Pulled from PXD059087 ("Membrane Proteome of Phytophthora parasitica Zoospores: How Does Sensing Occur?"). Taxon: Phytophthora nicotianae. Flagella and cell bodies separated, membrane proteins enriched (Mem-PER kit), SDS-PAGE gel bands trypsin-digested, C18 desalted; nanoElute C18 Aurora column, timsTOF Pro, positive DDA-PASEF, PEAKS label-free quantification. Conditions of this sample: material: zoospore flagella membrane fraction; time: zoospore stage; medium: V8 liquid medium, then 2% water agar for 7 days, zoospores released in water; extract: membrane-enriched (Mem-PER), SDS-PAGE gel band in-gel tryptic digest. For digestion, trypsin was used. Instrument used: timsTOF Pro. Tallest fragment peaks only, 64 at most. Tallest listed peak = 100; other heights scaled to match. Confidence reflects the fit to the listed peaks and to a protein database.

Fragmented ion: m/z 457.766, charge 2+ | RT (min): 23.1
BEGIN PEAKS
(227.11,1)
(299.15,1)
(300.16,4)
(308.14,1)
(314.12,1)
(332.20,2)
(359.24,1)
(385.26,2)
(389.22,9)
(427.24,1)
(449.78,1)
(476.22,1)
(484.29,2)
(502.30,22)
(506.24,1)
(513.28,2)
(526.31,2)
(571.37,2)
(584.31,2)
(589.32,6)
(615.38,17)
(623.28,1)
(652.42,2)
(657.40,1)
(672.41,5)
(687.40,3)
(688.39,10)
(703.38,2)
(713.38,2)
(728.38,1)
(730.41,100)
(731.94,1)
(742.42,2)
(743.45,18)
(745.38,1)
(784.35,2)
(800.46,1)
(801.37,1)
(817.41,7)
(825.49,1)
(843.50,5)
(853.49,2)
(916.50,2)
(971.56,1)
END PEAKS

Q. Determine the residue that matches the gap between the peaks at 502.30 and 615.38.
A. The residue matching the gap of 113.08 is leucine or isoleucine (L/I), residue mass 113.08.

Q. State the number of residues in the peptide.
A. Number of residues: 9.

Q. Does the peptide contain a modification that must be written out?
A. No, nothing to report.

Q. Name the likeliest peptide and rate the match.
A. ALDILGNAK
Confidence: 0.90

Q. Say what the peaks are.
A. 730.41 -> y7 | 502.30 -> y5 | 615.38 -> y6 | 389.22 -> y4 | 843.50 -> y8 | 300.16 -> b3 | 713.38 -> y7-NH3 | 825.49 -> y8-H2O

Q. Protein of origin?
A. ATP synthase subunit b (AM587_10010701, A0A0W8AZE8), residues 229 to 237 (not unique: other genes encoding it, 2).

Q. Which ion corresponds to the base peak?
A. At m/z 730.41: y7, corresponding to the last 7 residues (DILGNAK), charge 1+.

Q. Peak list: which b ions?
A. b3.